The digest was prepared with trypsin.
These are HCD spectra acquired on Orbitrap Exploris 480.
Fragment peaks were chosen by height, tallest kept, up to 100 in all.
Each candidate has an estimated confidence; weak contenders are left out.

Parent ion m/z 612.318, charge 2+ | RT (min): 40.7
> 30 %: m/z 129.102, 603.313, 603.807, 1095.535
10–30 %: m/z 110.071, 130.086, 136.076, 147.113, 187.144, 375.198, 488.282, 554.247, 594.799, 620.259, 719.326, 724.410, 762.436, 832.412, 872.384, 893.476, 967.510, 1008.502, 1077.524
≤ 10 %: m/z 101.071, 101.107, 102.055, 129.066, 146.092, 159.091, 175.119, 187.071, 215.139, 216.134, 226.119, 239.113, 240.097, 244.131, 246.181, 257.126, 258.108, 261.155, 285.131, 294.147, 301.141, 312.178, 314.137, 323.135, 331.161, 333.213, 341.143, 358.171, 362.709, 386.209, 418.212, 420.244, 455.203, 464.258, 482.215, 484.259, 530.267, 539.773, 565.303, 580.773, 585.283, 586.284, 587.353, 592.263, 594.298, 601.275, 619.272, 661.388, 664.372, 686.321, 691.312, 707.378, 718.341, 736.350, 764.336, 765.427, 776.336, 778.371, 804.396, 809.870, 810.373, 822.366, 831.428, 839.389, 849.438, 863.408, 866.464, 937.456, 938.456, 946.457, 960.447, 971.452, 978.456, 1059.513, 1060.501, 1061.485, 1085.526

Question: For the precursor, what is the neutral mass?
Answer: The neutral mass is 1222.621 Da, from (m/z − 1.00728) × 2.

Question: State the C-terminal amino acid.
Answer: Lysine, written K.

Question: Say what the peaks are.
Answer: a1 at 101.107; y1-H2O at 129.102; y1-NH3 at 130.086; y1 at 147.113; b2 at 216.134; y2 at 246.181; b3-NH3 at 314.137; b3 at 331.161; y3 at 333.213; y4 at 420.244; parent-H2O 2+ at 603.313; parent-NH3 2+ at 603.807; y7 at 661.388; b7 at 691.312; y8 at 762.436; b8 at 804.396; y9 at 893.476; b10-H2O at 960.447; b10 at 978.456; y10 at 1008.502; b11-H2O at 1059.513; b11-NH3 at 1060.501; b11 at 1077.524; y11 at 1095.535

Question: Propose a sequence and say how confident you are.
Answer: KSDMTGAISSVK (very high, 99%)
Likely co-fragmented peptide: AGETTTVTAVM[Oxidation]K (2+, m/z 612.81): b2 at 129.066; b3 at 258.108; y2 at 294.147; y5 at 565.303; y6 at 664.372; y8 at 866.464; y9 at 967.510